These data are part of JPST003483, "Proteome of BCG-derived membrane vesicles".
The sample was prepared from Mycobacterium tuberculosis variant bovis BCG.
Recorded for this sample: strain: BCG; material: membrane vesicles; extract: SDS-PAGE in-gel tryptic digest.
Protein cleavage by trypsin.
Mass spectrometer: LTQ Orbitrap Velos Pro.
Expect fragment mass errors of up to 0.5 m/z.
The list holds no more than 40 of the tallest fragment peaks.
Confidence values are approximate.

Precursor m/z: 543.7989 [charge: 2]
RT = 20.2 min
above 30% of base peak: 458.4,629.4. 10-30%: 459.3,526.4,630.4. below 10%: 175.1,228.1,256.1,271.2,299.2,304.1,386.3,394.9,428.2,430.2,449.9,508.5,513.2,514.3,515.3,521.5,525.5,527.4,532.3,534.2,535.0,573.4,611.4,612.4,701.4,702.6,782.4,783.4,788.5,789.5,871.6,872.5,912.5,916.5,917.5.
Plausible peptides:
- AVGASKDPSVR (confidence 99%)
Mods: none; Elemental formula: C45H79N15O16; Monoisotopic mass: 1085.5829 Da; Error: +0.3 ppm; Bond coverage: 7 of 10; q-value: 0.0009; Species: Mycobacterium tuberculosis; Observed mass: 1085.583 Da
Interpreted peaks: 458.4 -> y4, 629.4 -> b7, 459.3 -> y4 iso1, 630.4 -> b7 iso1, 611.4 -> b7-H2O, 788.5 -> y7, 535.0 -> p-H2O++, 573.4 -> y5, 916.5 -> y9, 508.5 -> y10++, 514.3 -> b6, 701.4 -> y6, 175.1 -> y1, 789.5 -> y7 iso1, 449.9 -> y9-H2O++, 917.5 -> y9 iso1, 386.3 -> b5, 912.5 -> b10, 299.2 -> b4